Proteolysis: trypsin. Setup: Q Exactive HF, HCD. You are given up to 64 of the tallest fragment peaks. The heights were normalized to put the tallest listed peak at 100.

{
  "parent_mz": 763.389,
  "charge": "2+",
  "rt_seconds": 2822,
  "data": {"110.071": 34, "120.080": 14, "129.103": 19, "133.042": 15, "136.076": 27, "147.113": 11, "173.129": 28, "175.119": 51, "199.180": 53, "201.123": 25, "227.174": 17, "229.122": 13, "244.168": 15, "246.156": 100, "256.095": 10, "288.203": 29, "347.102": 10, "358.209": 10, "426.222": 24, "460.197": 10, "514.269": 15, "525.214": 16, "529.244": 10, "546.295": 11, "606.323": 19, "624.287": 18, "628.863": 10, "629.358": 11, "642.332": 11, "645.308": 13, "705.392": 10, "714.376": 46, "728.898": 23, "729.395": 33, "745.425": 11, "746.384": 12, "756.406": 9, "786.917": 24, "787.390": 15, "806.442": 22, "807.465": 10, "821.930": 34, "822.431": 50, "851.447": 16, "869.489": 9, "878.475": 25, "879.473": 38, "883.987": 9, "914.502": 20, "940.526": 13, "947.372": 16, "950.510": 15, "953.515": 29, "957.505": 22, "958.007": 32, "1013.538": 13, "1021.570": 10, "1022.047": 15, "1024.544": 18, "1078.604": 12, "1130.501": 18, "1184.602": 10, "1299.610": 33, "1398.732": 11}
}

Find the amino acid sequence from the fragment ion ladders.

Precursor (2+) at m/z 763.389: neutral mass 1524.763 Da.

Reading from the C-terminal end, the y series starts at water plus a proton (19.018):
y1 147.113: +128.095 = K
y2 244.168: +97.055 = P
y3 358.209: +114.041 = N
y5 606.323: +248.114 = perhaps F + T (order unknown)
y6 705.392: +99.069 = V
y7 806.442: +101.050 = T
y8 953.515: +147.073 = F
y9 1024.544: +71.029 = A
y11 1299.610: +275.066 = perhaps C(+57.02) + D (order unknown)
Taking the last y ion from MH+ leaves 226.16 = perhaps L/I + L/I

Result: [gap 226.16][gap 275.066]AFTV[gap 248.114]NPK, incomplete where a mass is shown.

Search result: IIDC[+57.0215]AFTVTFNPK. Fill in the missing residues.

226.16: II, 226.168 by calculation
275.066: DC[+57.0215], 275.058 by calculation
248.114: TF, 248.116 by calculation
The peptide's calculated mass is 1524.765 Da.

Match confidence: almost certain
Marked peaks:
199.18 → a2+
1299.61 → y11+
953.52 → y8+
806.44 → y7+
129.10 → y1-H2O+
606.32 → y5+
1024.54 → y9+
227.17 → b2+
133.04 → Imm-C(cam)
244.17 → y2+
120.08 → Imm-F
147.11 → y1+
358.21 → y3+
705.39 → y6+
Looks chimeric with: SWHNVYC[+57.0215]VINNQEMGFYK (3+), giving y4+ 514.27, b5+ 624.29, y5+ 645.31, y9+ 1130.50